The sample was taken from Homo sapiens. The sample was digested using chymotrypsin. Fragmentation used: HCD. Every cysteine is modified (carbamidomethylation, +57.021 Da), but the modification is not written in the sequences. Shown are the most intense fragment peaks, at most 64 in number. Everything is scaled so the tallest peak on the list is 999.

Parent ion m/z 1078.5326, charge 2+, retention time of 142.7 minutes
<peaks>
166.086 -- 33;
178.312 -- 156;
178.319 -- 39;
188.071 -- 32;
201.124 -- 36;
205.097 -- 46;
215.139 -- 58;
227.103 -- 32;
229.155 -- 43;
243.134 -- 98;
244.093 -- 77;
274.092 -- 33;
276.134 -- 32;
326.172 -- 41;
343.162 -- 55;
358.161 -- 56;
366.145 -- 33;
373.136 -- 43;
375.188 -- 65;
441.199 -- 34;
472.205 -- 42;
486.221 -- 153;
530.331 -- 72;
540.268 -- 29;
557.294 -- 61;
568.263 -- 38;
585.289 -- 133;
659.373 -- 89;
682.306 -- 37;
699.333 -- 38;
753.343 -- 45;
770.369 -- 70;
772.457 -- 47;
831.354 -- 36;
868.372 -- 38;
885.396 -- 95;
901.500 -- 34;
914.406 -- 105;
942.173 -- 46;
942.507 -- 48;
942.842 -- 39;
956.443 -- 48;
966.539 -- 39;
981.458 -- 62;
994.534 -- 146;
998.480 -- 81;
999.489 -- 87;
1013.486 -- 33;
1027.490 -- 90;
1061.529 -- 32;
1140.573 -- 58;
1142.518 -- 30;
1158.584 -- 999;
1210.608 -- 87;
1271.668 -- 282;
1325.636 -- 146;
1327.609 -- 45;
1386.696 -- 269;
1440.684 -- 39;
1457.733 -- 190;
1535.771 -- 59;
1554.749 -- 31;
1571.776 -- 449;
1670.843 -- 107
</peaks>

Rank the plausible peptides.
* LEDQVNADLPCEIEREIL (almost certain)

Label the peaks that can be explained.
530.331: y4+ | 659.373: y5+ | 772.457: y6+ | 901.500: y7+ | 1061.529: y8+ | 1158.584: y9+ | 1271.668: y10+ | 1386.696: y11+ | 1457.733: y12+ | 1571.776: y13+ | 1670.843: y14+ | 243.134: b2+ | 358.161: b3+ | 486.221: b4+ | 585.289: b5+ | 699.333: b6+ | 770.369: b7+ | 885.396: b8+ | 998.480: b9+ | 956.443: b16++ | 1140.573: y9-H2O+ | 1554.749: y13-NH3+ | 1013.486: y17-NH3++ | 568.263: b5-NH3+ | 682.306: b6-NH3+ | 753.343: b7-NH3+ | 868.372: b8-NH3+ | 981.458: b9-NH3+ | 215.139: a2+ | 557.294: a5+ | 244.093: DQ internal | 326.172: DLP internal | 343.162: DQV internal | 373.136: EDQ internal | 472.205: EDQV internal | 999.489: b9+ iso1